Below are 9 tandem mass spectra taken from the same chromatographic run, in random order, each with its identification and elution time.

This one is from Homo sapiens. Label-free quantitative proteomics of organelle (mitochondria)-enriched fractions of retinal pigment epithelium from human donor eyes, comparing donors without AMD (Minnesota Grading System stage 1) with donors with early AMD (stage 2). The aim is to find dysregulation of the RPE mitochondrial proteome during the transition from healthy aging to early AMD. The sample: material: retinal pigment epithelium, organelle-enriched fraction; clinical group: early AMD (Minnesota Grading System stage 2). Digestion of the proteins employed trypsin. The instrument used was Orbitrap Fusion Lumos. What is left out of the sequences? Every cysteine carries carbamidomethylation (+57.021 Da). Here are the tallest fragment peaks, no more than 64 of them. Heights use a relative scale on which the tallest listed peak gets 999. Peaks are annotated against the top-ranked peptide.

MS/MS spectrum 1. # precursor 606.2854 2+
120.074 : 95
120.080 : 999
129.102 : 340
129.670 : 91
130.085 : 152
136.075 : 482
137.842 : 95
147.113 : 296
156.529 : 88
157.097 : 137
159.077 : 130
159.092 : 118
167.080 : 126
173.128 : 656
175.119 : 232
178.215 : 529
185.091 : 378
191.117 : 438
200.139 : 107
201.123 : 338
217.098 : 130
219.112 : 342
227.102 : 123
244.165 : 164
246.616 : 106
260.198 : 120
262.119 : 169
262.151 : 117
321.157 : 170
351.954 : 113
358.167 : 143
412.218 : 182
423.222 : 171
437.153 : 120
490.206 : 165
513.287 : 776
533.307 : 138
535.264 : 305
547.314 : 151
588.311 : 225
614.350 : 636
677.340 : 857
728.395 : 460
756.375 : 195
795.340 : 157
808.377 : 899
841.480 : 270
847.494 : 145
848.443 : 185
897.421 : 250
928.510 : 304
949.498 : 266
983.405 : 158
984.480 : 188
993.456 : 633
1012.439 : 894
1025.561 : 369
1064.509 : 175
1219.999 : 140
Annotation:
y1	175.119
y2	262.151
y4	535.264
y6	677.340
y7	808.377
y9	993.456
b2	219.112
a2	191.117
Imm-F	120.080
Peptide matches:
#1 FAGQMAALCSR [0.99]
Eluted at 46.1 min

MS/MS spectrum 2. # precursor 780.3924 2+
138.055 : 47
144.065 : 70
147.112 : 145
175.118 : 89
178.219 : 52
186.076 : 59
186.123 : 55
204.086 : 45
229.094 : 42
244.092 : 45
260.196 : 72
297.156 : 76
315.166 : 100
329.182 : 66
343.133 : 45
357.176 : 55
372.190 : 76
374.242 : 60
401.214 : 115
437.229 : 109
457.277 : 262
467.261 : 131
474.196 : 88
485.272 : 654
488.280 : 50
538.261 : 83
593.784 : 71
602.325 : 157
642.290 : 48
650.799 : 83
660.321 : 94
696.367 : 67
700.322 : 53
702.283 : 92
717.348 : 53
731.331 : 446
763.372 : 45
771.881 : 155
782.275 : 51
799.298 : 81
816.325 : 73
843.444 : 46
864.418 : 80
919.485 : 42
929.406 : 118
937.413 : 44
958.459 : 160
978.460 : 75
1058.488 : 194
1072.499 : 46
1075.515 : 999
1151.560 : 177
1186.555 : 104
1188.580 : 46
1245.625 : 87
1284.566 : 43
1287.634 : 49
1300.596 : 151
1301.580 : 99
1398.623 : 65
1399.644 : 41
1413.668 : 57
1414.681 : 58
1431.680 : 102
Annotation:
y1	147.112
y2	260.196
y3	374.242
y4	488.280
y5	602.325
y6	717.348
y7	864.418
y8	978.460
y9	1075.515
y9^2+	538.261
y10	1188.580
y11	1245.625
y13	1431.680
b2	186.123
b3	315.166
b4	372.190
b5	485.272
b7	696.367
b8	843.444
b9	958.459
b10	1072.499
b11	1186.555
b11^2+	593.784
b12	1300.596
b12^2+	650.799
b13	1413.668
y6-NH3	700.322
y9-NH3	1058.488
y13-NH3	1414.681
b3-H2O	297.156
b5-H2O	467.261
b12-NH3^2+	642.290
a5	457.277
precursor-NH3^2+	771.881
internal NN	229.094
internal GEG	244.092
internal NNN	343.133
internal GEGL	357.176
internal PNFD	474.196
internal PNFDNN	702.283
Peptide matches:
#1 KGEGLPNFDNNNIK [0.99]
Eluted at 43.1 min

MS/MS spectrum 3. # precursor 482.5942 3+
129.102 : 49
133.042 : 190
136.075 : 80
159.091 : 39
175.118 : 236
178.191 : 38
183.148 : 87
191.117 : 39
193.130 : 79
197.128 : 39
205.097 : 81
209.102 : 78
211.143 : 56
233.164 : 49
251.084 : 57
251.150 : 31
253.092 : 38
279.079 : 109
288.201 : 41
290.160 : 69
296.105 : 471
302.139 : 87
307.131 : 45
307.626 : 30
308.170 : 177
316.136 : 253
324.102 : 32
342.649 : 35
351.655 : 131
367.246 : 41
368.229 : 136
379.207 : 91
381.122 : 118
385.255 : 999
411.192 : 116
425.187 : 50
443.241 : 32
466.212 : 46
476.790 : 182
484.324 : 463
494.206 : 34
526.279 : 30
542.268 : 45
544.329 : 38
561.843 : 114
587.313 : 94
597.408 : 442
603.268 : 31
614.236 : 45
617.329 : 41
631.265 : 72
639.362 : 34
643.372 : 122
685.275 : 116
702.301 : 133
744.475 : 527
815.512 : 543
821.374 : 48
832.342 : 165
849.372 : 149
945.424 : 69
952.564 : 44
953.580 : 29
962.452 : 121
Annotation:
y1	175.118
y2	288.201
y3	385.255
y3^2+	193.130
y4	484.324
y5	597.408
y6	744.475
y7	815.512
y8	952.564
y8^2+	476.790
y10^2+	561.843
y11^2+	643.372
b2	324.102
b3	381.122
b4	494.206
b5	631.265
b5^2+	316.136
b6	702.301
b6^2+	351.655
b7	849.372
b7^2+	425.187
b8	962.452
y3-H2O	367.246
y3-NH3	368.229
b5-H2O^2+	307.131
b6-H2O^2+	342.649
a1	133.042
a2	296.105
a4	466.212
a5	603.268
a7	821.374
internal PI-CO	183.148
internal VP	197.128
internal HA	209.102
internal PI	211.143
internal LH	251.150
internal GLH	308.170
internal GLHA	379.207
Imm-Y	136.075
Peptide matches:
#1 CYGLHAFIVPIR [0.99]
Eluted at 91.0 min

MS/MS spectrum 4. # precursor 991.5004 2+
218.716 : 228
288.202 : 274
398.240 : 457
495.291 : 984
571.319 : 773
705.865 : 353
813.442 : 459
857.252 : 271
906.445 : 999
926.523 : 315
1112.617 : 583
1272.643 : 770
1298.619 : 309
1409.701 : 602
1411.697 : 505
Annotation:
y2	288.202
y5	571.319
y7	813.442
y8	926.523
y9	1112.617
y10	1272.643
y11	1409.701
y15^2+	906.445
b11	1298.619
b12	1411.697
Peptide matches:
#1 GLPASFHCWLELPGELR [0.99]
Eluted at 129.4 min

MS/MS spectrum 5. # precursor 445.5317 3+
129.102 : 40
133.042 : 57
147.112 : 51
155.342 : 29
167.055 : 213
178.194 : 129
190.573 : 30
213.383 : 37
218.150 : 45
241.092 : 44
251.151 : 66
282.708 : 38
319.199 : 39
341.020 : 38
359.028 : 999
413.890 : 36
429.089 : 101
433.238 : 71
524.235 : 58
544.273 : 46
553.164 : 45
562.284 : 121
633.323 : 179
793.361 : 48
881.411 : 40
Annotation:
y1	147.112
y2	218.150
y3	319.199
y4	433.238
y5	562.284
y6	633.323
y7	793.361
b2	251.151
y1-H2O	129.102
y5-H2O	544.273
b5-H2O	524.235
Imm-C(cam)	133.042
Peptide matches:
#1 IHM(+15.99)GSCAENTAK [0.99]
Eluted at 18.2 min

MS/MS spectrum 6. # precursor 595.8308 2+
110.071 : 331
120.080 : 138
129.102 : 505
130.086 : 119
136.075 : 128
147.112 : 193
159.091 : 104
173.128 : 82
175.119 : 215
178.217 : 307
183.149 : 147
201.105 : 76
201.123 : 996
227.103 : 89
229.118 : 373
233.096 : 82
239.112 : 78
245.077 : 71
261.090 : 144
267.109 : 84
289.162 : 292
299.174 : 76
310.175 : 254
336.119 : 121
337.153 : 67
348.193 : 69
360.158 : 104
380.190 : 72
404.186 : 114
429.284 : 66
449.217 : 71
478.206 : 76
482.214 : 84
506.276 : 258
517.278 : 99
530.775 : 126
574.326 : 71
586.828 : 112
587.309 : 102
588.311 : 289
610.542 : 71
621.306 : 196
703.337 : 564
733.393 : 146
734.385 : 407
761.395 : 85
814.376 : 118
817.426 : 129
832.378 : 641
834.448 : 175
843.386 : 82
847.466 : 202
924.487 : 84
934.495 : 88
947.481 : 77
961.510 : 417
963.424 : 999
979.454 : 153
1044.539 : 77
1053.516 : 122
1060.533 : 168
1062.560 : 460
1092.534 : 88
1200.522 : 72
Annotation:
y1	175.119
y4	506.276
y5	621.306
y6	734.385
y7	847.466
y8	961.510
y9	1062.560
y9-H2O	1044.539
precursor-H2O^2+	586.828
precursor-NH3^2+	587.309
Peptide matches:
#1 KTNIIDSMLR [0.99]
Probably mixed in: DIMEDAIDNR/2 at m/z 596.27, with b2 229.118, y2 289.162, b3 360.158, y3 404.186, y5 588.311, y6 703.337, y7 832.378, y8 963.424
Eluted at 59.7 min

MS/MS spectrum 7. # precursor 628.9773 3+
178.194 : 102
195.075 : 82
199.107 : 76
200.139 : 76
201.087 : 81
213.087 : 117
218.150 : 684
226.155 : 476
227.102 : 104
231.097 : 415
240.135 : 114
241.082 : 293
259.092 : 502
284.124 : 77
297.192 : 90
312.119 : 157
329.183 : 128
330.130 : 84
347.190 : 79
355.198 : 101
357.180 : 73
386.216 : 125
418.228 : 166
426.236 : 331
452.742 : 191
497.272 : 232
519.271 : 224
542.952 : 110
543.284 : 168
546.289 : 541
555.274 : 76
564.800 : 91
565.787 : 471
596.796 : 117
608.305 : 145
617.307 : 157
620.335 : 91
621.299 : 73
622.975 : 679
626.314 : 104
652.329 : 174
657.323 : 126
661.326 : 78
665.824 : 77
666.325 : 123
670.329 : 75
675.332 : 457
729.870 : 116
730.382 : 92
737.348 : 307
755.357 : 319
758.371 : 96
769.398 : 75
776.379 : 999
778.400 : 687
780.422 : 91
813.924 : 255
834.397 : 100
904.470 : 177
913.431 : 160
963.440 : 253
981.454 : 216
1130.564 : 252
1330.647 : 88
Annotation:
y2	218.150
y3	347.190
y4	418.228
y6	546.289
y7	675.332
y8	776.379
y9	904.470
y9^2+	452.742
y11	1130.564
y11^2+	565.787
y13	1330.647
y13^2+	665.824
y14^2+	729.870
y15^2+	778.400
y15^3+	519.271
y16^2+	813.924
y16^3+	542.952
b2	259.092
b3	330.130
b5	555.274
b6	626.314
b7	755.357
b9	981.454
b12^2+	670.329
b16^2+	834.397
y2-H2O	200.139
y3-H2O	329.183
y7-H2O	657.323
y8-H2O	758.371
y12-H2O^2+	621.299
y15-H2O^2+	769.398
b2-H2O	241.082
b3-H2O	312.119
b6-H2O	608.305
b7-H2O	737.348
b9-H2O	963.440
b11-H2O^2+	596.796
b12-H2O^2+	661.326
a2	231.097
precursor-H2O^3+	622.975
internal EP-CO	199.107
internal EA	201.087
internal PK	226.155
internal EP	227.102
internal APK	297.192
internal PEK	355.198
internal EAPK	426.236
internal PKAEPE	652.329
y16^3+ 13C	543.284
y13^2+ 13C	666.325
Peptide matches:
#1 EEAPKAEPEKTEGAAEAK [0.99]
Eluted at 22.0 min

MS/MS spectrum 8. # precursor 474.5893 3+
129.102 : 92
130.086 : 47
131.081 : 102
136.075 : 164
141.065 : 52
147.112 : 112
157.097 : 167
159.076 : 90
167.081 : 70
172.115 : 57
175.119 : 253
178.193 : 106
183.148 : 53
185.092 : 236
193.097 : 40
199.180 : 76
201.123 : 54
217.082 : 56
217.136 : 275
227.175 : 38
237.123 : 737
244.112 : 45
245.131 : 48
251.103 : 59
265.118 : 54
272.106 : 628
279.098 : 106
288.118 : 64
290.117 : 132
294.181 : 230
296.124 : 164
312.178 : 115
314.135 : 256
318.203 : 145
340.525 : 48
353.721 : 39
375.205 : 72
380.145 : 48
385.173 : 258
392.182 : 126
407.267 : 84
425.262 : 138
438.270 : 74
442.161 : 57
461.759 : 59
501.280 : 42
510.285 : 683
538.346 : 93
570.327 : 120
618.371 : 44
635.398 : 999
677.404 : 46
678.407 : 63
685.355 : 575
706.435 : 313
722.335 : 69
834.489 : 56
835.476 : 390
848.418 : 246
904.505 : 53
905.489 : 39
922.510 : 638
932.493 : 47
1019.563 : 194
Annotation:
y1	175.119
y2	312.178
y3	425.262
y4	538.346
y5	635.398
y5^2+	318.203
y6	706.435
y6^2+	353.721
y7	835.476
y8	922.510
y8^2+	461.759
y9	1019.563
y9^2+	510.285
b2	159.076
b3	290.117
y5-NH3	618.371
y8-H2O	904.505
y8-NH3	905.489
y9-H2O^2+	501.280
b2-H2O	141.065
b3-H2O	272.106
a2	131.081
internal PS-CO	157.097
internal PS-H2O	167.081
internal PS	185.092
internal LL-CO	199.180
internal SE	217.082
internal MI-CO	217.136
internal LL	227.175
internal MI	245.131
internal SEA	288.118
internal PSE-H2O	296.124
internal PSE	314.135
internal PSEA	385.173
Peptide matches:
#1 GTMIPSEAPLLHR [0.99]
Probably mixed in: TYDYLFK/2 at m/z 475.24, with y1 147.112, b2 265.118, y2 294.181, b3 380.145, y3 407.267, y4 570.327, y5 685.355, y6 848.418
Eluted at 64.8 min

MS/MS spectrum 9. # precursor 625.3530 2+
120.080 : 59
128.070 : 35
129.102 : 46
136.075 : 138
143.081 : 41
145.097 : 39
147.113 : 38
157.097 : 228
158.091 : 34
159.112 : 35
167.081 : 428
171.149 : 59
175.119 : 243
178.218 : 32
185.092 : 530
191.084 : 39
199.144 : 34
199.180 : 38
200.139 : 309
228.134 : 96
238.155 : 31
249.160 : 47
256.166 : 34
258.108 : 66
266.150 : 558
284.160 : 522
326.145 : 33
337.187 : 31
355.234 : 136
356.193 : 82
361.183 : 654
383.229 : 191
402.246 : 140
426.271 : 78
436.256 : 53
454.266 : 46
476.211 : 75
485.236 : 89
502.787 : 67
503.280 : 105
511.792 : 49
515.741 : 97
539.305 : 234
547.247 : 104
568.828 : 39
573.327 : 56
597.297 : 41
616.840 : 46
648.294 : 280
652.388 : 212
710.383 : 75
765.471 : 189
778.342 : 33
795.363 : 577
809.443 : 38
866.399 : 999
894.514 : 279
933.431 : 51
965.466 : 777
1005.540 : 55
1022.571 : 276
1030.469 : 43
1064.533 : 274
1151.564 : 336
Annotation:
y1	175.119
y4	402.246
y5	539.305
y6	652.388
y7	765.471
y8	894.514
y9	1022.571
y9^2+	511.792
b2	228.134
b3	356.193
b4	485.236
y1-NH3	158.091
y9-NH3	1005.540
y9-H2O^2+	502.787
y9-NH3^2+	503.280
a2	200.139
precursor-NH3^2+	616.840
Peptide matches:
#1 NLQEILHGAVR [0.99]
Eluted at 61.9 min